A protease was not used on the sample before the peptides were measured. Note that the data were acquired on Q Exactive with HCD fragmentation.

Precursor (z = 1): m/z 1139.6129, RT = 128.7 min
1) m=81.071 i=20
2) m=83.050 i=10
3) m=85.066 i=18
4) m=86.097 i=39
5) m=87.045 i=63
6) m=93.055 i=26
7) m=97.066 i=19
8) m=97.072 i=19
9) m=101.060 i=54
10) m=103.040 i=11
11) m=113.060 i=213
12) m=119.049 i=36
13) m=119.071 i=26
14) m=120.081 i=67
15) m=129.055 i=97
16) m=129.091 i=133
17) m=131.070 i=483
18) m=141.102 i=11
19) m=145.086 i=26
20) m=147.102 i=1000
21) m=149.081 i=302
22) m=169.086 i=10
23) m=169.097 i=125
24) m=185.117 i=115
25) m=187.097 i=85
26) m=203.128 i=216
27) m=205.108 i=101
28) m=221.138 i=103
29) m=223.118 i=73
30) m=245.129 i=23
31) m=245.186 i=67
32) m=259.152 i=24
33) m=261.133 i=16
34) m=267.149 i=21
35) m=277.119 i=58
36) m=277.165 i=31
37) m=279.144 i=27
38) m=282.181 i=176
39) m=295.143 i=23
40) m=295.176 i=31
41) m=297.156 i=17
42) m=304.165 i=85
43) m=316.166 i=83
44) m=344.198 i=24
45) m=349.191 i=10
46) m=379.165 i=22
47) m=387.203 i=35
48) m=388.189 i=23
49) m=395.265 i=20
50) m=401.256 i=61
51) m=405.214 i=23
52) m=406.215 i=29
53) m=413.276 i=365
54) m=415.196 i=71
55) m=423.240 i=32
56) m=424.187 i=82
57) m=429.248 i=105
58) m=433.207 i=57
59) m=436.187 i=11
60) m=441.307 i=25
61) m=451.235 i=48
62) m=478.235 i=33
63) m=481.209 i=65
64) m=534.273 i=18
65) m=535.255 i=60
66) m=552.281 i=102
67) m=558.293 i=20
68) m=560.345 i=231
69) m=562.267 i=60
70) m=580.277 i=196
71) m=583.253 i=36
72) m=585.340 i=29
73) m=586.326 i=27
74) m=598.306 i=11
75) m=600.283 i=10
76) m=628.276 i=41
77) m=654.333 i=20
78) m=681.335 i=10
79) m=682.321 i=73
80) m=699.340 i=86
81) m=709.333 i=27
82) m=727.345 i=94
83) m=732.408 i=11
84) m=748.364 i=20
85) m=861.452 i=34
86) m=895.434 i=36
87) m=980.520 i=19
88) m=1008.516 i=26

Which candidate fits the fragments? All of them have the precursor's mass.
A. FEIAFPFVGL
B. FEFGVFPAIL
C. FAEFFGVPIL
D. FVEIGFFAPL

Candidate B. Compare the matched b and y ions: 2 for A, 10 for B, 4 for C and 1 for D.

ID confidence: 99%
Marked peaks: 86.10: imm(L/I); 120.08: imm(F); 245.19: y2; 277.12: b2; 282.18: internal-PAI; 304.17: internal-FGV; 316.17: internal-FPA; 344.20: internal-VFP; 395.27: y4-H2O; 413.28: y4; 424.19: b3; 429.25: internal-FPAI; 433.21: internal-EFGV; 451.24: internal-FGVF; 481.21: b4; 552.28: a5; 560.35: y5; 562.27: b5-H2O; 580.28: b5; 709.33: b6-H2O; 727.35: b6; 895.43: b8; 980.52: a9; 1008.52: b9